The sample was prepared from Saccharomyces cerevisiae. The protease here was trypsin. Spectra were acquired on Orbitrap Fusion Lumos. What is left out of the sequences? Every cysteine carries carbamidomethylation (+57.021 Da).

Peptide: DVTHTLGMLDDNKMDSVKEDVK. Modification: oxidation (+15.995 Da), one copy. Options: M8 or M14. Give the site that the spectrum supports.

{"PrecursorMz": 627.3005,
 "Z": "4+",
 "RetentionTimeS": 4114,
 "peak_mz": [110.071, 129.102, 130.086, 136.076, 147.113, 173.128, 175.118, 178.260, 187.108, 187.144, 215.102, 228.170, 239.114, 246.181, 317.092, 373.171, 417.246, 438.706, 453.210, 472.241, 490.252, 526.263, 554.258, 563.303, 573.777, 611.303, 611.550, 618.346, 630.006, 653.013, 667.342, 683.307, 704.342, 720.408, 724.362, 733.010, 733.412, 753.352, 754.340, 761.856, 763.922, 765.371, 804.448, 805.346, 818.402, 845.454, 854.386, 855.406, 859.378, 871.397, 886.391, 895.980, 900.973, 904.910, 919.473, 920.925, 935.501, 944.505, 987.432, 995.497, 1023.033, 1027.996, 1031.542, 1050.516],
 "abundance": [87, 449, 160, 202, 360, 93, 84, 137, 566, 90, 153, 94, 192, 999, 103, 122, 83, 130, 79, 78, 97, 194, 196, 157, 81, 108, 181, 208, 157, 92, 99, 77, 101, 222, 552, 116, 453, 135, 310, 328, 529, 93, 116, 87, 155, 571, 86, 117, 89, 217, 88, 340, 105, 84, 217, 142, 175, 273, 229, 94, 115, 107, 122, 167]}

Compatible with y13++ at 761.856, b8 at 871.397 and y9 at 1050.516: M8. Not compatible: M14. The modification lies on M8, hence DVTHTLGM(ox)LDDNKMDSVKEDVK.

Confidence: firm
Ion assignments:
| m/z | ion |
|---|---|
| 110.07 | imm. H |
| 129.10 | y1-H2O |
| 130.09 | y1-NH3 |
| 147.11 | y1 |
| 187.11 | a2 |
| 215.10 | b2 |
| 228.17 | y2-H2O |
| 239.11 | int. TH |
| 246.18 | y2 |
| 373.17 | int. KED |
| 453.21 | b4 |
| 472.24 | y4-H2O |
| 490.25 | y4 |
| 526.26 | a5 |
| 554.26 | b5 |
| 573.78 | y20++++ |
| 611.30 | precursor-CH4SO++++ |
| 611.55 | precursor-CH4SO++++ M+1 |
| 618.35 | y5 |
| 667.34 | b6 |
| 704.34 | y12++ |
| 724.36 | b7 |
| 754.34 | b20+++ |
| 761.86 | y13++ |
| 804.45 | y7 |
| 818.40 | y14++ |
| 871.40 | b8 |
| 886.39 | b16-H2O++ |
| 919.47 | y8 |
| 1050.52 | y9 |